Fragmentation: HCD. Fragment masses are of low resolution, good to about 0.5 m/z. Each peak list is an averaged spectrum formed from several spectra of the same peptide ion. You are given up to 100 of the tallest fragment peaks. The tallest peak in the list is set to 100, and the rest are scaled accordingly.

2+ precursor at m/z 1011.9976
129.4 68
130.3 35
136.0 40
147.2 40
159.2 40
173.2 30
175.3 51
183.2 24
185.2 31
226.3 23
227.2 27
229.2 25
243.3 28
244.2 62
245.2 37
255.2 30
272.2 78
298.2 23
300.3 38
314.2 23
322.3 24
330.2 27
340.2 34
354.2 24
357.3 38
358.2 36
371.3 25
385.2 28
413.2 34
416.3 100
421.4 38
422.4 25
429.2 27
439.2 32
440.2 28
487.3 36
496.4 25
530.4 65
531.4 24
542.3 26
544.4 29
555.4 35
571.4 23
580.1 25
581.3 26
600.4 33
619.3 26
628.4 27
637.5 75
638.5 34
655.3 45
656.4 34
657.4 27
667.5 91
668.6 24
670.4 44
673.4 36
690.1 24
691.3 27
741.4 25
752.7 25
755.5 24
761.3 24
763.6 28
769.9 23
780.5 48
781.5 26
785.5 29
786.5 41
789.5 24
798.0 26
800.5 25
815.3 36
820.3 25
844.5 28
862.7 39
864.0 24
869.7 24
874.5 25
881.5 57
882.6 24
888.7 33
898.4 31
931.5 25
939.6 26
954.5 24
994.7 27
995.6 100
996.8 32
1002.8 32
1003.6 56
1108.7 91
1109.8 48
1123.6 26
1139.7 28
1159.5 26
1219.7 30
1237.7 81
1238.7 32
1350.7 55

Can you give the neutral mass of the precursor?
The neutral mass is 2021.981 Da, from (m/z − 1.00728) × 2.

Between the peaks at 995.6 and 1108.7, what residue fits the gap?
Gap of 113.1 observed, consistent with residue mass 113.1 for leucine or isoleucine (L/I).

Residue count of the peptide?
It contains 17 residues.

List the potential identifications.
WLEDELELNTLHNPGSR
Assignment confidence: 99%
Also possible: none

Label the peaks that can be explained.
  175.3 y1
  272.2 a2
  300.3 b2
  416.3 y4
  429.2 b3
  530.4 y5
  531.4 y5 M+1
  544.4 b4
  655.3 b5-H2O
  667.5 y6
  668.6 y6 M+1
  673.4 b5
  780.5 y7
  781.5 y7 M+1
  786.5 b6
  798.0 y14++
  862.7 y15++
  881.5 y8
  882.6 y8 M+1
  995.6 y9
  996.8 y9 M+1
  1108.7 y10
  1109.8 y10 M+1
  1237.7 y11
  1238.7 y11 M+1
  1350.7 y12

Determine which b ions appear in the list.
b2, b3, b4, b5 and b6.